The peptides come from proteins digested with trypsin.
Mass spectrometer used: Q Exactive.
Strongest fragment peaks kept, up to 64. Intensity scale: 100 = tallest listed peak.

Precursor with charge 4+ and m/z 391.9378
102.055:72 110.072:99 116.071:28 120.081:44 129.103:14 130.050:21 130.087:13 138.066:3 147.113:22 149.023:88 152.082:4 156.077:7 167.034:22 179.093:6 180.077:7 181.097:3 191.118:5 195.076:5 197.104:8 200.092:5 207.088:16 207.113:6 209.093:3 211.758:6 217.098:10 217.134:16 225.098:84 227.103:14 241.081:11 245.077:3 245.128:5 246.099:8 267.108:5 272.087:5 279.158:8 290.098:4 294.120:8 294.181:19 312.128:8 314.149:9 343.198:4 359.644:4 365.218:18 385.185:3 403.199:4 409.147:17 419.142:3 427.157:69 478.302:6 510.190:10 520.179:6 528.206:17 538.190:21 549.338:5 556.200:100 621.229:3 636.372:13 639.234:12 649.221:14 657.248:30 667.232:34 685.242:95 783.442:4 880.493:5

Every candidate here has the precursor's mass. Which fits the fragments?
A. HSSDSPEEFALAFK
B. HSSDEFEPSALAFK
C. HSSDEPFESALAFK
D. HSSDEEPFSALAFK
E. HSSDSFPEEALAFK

Option D, HSSDEEPFSALAFK. A count of matched b and y ions gives 8 for A, 10 for B, 10 for C, 13 for D and 8 for E.

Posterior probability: 0.99
Peak labels: imm. E = 102.055, imm. H = 110.072, imm. F = 120.081, y1-H2O = 129.103, y1-NH3 = 130.087, y1 = 147.113, a2 = 197.104, b2-H2O = 207.088, internal EP-H2O = 209.093, internal PF-CO = 217.134, b2 = 225.098, internal EP = 227.103, internal DE = 245.077, internal PF = 245.128, internal SSD-H2O = 272.087, internal SSD = 290.098, b3-H2O = 294.120, y2 = 294.181, b3 = 312.128, internal SALA = 343.198, y3 = 365.218, internal PFSA = 403.199, b4-H2O = 409.147, internal SSDE = 419.142, b4 = 427.157, y4 = 478.302, a5 = 528.206, b5-H2O = 538.190, y5 = 549.338, b5 = 556.200, y6 = 636.372, a6 = 657.248, b6-H2O = 667.232, b6 = 685.242, y7 = 783.442, y8 = 880.493